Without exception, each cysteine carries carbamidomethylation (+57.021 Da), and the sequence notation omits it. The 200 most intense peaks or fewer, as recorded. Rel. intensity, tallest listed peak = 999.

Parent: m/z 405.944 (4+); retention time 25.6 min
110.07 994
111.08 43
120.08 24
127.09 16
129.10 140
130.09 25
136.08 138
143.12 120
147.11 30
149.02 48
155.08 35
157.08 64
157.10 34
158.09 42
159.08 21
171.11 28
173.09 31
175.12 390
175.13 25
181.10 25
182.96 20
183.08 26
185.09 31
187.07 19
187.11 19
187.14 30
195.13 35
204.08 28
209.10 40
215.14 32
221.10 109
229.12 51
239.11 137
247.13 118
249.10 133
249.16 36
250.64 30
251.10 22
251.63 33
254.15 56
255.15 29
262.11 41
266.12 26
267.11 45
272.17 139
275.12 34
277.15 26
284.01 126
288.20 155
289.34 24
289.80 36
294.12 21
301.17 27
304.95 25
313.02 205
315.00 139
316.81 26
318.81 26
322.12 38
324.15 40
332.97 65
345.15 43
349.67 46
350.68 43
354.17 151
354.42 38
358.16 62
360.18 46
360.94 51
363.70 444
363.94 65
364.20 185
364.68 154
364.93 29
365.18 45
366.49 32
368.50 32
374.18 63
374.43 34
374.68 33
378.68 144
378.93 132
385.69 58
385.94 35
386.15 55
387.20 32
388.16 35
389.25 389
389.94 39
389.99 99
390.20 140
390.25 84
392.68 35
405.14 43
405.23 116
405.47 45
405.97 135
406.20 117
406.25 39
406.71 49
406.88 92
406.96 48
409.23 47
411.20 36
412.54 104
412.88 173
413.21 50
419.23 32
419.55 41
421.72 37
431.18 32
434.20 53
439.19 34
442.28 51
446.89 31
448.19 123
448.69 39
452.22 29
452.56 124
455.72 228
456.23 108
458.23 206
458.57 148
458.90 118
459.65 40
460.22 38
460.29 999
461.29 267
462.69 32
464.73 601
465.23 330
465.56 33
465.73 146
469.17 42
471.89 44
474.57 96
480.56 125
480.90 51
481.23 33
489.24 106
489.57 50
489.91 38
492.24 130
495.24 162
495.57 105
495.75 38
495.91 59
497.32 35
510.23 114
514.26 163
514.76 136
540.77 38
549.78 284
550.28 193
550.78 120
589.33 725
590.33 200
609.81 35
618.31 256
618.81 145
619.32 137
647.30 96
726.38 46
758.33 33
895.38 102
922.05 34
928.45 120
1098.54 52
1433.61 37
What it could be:
  M(ox)THHAVSDHEATLR - 99%
Mods: oxidation on M1 | Chemical formula: C66H105N23O23S | Monoisotopic mass: 1619.7474 Da
Annotated peaks:
ion	m/z
H immonium	110.07
H immonium isotope	111.08
int AV-CO	143.12
int AT-H2O	155.08
y1-NH3+	158.09
int AV	171.11
int AT	173.09
y1+	175.12
b2-CH4SO+	185.09
int VS	187.11
int TL-CO	187.14
y3++	195.13
int HA	209.10
int TL	215.14
int TH-H2O	221.10
int TH	239.11
int HH-CO	247.13
int HE-H2O	249.10
b4++	262.11
int HE	267.11
int HH	275.12
y2+	288.20
a3+	358.16
y6++	363.70
y6++ isotope	364.20
b3+	386.15
y3+	389.25
precursor-CH4SO++++	389.94
y11+++	412.54
b8-H2O++	439.19
y4-H2O+	442.28
b8++	448.19
b8++ isotope	448.69
y8-H2O++	455.72
y8-H2O++ isotope	456.23
y12+++	458.23
y12+++ isotope	458.57
y12+++ 2nd isotope	458.90
y4+	460.29
y4+ isotope	461.29
y8++	464.73
y8++ isotope	465.23
y8++ 2nd isotope	465.73
int SDHE	469.17
y9++	514.26
y9++ isotope	514.76
y10-H2O++	540.77
y10++	549.78
y10++ isotope	550.28
y10++ 2nd isotope	550.78
y5+	589.33
y5+ isotope	590.33
y11++	618.31
y11++ isotope	618.81
y11++ 2nd isotope	619.32
y6+	726.38
b8+	895.38
y8+	928.45
y10+	1098.54

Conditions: Organism of origin: Homo sapiens. Fragmentation mode: HCD.